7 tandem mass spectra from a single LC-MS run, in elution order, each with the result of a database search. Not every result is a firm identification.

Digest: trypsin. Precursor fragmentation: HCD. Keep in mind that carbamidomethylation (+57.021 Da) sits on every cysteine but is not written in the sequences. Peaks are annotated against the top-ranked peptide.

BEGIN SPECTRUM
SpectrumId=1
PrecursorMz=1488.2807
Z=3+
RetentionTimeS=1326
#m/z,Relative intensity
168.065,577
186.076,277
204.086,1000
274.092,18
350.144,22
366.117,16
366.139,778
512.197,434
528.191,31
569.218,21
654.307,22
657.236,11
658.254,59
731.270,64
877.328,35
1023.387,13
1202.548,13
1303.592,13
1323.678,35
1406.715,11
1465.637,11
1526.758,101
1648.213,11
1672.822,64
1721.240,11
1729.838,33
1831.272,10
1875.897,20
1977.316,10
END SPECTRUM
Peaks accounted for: none
Peptide call: unassigned
Precursor neutral mass: 4461.820 Da

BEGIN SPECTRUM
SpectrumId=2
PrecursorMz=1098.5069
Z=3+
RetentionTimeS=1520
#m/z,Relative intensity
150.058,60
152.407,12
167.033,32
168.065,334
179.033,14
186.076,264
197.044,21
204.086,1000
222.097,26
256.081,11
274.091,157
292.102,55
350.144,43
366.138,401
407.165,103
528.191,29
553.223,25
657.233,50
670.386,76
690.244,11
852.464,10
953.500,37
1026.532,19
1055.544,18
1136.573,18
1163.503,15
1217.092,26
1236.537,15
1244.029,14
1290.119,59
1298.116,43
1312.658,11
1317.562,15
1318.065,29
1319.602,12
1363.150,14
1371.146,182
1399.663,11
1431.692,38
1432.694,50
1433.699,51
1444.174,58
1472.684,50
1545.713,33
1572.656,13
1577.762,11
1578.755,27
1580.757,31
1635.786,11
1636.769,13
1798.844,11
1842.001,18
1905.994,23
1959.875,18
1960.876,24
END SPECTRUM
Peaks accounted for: none
Peptide call: no reliable match
Precursor neutral mass: 3292.499 Da

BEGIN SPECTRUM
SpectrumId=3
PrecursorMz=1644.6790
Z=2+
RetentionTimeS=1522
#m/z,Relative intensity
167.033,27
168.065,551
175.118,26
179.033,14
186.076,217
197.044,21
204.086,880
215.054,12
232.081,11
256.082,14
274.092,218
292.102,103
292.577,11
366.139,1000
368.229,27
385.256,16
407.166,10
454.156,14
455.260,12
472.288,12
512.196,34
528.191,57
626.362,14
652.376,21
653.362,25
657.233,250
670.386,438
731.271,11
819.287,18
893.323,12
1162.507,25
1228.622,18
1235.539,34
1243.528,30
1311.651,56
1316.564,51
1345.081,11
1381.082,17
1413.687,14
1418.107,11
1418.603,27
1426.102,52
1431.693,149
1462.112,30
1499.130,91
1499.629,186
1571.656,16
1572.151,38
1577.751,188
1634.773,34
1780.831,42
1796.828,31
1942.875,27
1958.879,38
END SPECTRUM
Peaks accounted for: [(175.118, "y1 +R"), (385.256, "y3 +PL"), (472.288, "y4 +S"), (670.386, "y6 +PT"), (368.229, "y3-NH3"), (455.260, "y4-NH3"), (652.376, "y6-H2O"), (653.362, "y6-NH3"), (168.065, "HexNAc-2H2O oxonium"), (186.076, "HexNAc-H2O oxonium"), (204.086, "HexNAc oxonium"), (274.092, "NeuAc-H2O oxonium"), (292.102, "NeuAc oxonium"), (366.139, "HexHexNAc oxonium"), (512.196, "HexHexNAcFuc oxonium"), (528.191, "Hex2HexNAc oxonium"), (657.233, "HexHexNAcNeuAc oxonium"), (1228.622, "Y0"), (1431.693, "Y1"), (1577.751, "Y1+Fuc"), (1634.773, "Y2"), (1780.831, "Y2+Fuc"), (1796.828, "Y3"), (1958.879, "Y4")]
Peptide call: EN[+2059.7349]ISDPTSPLR
ID confidence: high
Modified residues: an N-glycan of composition HexNAc4Hex5Fuc1NeuAc1 on N2 | Bond coverage: 4 of 10 | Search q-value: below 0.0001 | Precursor neutral mass: 3287.343 Da

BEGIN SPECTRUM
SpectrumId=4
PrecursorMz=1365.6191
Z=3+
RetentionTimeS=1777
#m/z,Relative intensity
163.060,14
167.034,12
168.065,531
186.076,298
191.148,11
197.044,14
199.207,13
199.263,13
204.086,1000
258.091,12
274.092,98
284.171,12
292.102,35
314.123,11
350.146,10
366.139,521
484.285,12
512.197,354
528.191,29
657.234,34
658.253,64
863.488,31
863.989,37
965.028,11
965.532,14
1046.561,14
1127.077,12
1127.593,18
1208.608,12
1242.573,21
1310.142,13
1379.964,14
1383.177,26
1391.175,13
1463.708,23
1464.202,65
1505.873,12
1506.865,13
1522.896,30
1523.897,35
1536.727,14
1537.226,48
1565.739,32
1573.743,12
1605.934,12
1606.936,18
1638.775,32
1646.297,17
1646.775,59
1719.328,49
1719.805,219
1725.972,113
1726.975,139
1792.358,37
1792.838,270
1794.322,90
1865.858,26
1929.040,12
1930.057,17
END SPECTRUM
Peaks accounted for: none
Peptide call: no confident match
Precursor neutral mass: 4093.835 Da

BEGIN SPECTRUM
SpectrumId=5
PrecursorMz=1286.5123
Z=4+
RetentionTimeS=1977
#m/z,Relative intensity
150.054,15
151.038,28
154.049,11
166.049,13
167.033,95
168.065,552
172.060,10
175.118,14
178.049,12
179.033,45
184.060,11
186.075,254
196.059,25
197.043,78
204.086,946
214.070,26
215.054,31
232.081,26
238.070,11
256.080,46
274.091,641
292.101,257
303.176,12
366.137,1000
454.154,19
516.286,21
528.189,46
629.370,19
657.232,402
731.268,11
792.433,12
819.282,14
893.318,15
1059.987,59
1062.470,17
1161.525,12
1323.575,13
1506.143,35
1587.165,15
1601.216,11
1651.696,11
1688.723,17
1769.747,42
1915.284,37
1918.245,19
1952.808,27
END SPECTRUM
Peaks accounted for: [(175.118, "y1 +R"), (303.176, "y2 +Q"), (516.286, "y4 +NV"), (629.370, "y5 +L"), (792.433, "y6 +Y"), (168.065, "HexNAc-2H2O oxonium"), (186.075, "HexNAc-H2O oxonium"), (204.086, "HexNAc oxonium"), (274.091, "NeuAc-H2O oxonium"), (292.101, "NeuAc oxonium"), (366.137, "HexHexNAc oxonium"), (528.189, "Hex2HexNAc oxonium"), (657.232, "HexHexNAcNeuAc oxonium"), (1059.987, "Y1++"), (1161.525, "Y2++"), (1323.575, "Y4++")]
Peptide call: QDQCIYN[+3226.1323]TTYLNVQR with an M+1 precursor
ID confidence: high
Modified residues: an N-glycan of composition HexNAc6Hex7NeuAc3 on N7 | Bond coverage: 5 of 14 | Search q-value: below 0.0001 | Precursor neutral mass: 5142.020 Da (M+1 peak)

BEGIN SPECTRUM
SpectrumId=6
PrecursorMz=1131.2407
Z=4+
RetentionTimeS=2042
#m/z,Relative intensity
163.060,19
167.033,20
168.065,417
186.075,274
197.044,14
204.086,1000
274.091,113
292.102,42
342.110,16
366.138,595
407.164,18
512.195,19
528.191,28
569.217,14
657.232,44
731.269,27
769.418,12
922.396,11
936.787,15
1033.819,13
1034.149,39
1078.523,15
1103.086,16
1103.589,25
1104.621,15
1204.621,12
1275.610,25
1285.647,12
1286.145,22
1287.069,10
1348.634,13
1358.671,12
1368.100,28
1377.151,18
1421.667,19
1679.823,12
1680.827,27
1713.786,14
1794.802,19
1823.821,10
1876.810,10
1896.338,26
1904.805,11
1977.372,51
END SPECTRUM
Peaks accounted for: none
Peptide call: unidentified
Precursor neutral mass: 4520.934 Da

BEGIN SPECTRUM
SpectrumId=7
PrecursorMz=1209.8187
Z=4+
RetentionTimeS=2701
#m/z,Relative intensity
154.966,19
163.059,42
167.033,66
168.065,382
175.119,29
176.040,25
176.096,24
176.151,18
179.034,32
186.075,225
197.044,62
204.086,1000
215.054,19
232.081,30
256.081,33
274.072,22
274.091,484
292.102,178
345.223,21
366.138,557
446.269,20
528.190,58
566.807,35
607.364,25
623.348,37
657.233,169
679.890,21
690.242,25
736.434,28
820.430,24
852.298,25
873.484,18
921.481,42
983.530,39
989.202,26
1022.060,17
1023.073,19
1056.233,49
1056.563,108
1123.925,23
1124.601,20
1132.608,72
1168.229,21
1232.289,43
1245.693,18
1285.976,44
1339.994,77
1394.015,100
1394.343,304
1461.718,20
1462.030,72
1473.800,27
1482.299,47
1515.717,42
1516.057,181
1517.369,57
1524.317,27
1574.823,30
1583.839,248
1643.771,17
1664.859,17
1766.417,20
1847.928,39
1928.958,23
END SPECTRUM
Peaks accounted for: [(175.119, "y1 +R"), (345.223, "y3 +GL"), (446.269, "y4 +T"), (820.430, "y7 +CTL"), (921.481, "y8 +T"), (607.364, "b5"), (1132.608, "b10"), (566.807, "b10++"), (1245.693, "b11 +L"), (623.348, "b11++"), (679.890, "b12++ +L"), (736.434, "b13++ +L"), (1022.060, "b19++"), (168.065, "HexNAc-2H2O oxonium"), (186.075, "HexNAc-H2O oxonium"), (204.086, "HexNAc oxonium"), (274.091, "NeuAc-H2O oxonium"), (292.102, "NeuAc oxonium"), (366.138, "HexHexNAc oxonium"), (528.190, "Hex2HexNAc oxonium"), (657.233, "HexHexNAcNeuAc oxonium"), (1056.233, "Y1+++"), (1123.925, "Y2+++"), (1285.976, "Y5+++"), (1482.299, "Y0++"), (1583.839, "Y1++"), (1766.417, "Y3++"), (1056.563, "Y1+++ 13C")]
Peptide call: LSLHRPALEDLLLGSEAN[+1872.6505]LTCTLTGLR
ID confidence: high
Modified residues: an N-glycan of composition HexNAc3Hex6NeuAc1 on N18 | Bond coverage: 10 of 26 | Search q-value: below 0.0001 | Precursor neutral mass: 4835.246 Da